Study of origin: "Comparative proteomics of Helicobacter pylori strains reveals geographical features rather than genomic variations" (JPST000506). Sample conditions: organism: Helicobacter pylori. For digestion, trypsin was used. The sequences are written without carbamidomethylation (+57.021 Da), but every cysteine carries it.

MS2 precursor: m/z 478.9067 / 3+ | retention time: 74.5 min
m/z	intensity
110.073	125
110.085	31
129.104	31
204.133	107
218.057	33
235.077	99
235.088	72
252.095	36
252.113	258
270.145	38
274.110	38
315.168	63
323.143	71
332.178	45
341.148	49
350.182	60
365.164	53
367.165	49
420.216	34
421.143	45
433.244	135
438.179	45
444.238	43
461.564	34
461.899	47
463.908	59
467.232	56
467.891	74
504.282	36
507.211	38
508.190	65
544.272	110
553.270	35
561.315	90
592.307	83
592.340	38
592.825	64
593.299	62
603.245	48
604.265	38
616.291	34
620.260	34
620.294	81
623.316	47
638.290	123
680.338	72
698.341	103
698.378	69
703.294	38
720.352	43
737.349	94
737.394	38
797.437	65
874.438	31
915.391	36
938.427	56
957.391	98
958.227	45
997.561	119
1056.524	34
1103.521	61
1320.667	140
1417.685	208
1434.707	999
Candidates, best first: unassigned
Precursor neutral mass: 1433.698 Da